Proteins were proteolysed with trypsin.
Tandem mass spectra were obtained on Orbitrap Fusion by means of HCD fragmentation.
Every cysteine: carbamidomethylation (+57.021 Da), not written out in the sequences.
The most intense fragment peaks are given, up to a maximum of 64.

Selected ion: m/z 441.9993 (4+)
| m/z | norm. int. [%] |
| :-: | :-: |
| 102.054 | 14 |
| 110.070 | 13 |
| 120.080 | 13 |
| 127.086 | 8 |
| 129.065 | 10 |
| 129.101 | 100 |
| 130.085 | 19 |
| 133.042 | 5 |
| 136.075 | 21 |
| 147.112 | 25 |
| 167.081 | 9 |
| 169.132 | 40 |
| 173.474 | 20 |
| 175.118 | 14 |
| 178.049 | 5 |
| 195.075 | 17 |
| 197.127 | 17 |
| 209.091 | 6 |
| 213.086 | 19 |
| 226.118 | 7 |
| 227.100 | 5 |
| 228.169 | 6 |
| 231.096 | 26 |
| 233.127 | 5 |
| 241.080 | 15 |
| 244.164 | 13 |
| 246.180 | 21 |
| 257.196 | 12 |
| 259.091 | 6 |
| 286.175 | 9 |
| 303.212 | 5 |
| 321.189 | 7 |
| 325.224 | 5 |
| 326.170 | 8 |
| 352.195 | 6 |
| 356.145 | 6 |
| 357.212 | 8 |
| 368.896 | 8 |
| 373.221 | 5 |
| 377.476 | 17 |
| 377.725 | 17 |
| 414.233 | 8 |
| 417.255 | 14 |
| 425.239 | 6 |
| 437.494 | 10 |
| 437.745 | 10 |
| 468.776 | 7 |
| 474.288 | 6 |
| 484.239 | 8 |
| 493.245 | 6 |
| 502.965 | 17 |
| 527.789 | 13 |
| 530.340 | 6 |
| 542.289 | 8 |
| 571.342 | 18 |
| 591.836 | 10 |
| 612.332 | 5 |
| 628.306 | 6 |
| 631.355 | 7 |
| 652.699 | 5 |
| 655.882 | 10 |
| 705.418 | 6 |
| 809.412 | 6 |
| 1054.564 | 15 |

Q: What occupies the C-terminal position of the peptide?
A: It is lysine (K).

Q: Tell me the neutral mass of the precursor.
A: It is 1763.968 Da, since (m/z − 1.00728) × 4 gives that value.

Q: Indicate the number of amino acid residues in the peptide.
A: Residue count: 15.

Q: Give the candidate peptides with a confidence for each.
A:
- EEPVKKPEEKPVEVK, 99%

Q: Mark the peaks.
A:
- a(1), 102.054
- y(1)-18, 129.101
- y(1)-17, 130.085
- y(1), 147.112
- y(2)-18, 228.169
- a(2), 231.096
- b(2)-18, 241.080
- y(2), 246.180
- b(2), 259.091
- y(5)(2+), 286.175
- PVK internal, 325.224
- EPV internal, 326.170
- y(9)(3+), 352.195
- b(3), 356.145
- y(3)-18, 357.212
- y(13)(4+), 377.476
- y(13)(4+) M+1, 377.725
- PVEV internal, 425.239
- p-18(4+), 437.494
- p-18(4+) M+1, 437.745
- y(4), 474.288
- KPEE internal, 484.239
- y(13)(3+), 502.965
- y(9)(2+), 527.789
- y(5), 571.342
- y(10)(2+), 591.836
- y(11)(2+), 655.882
- y(12)(2+), 705.418
- y(9), 1054.564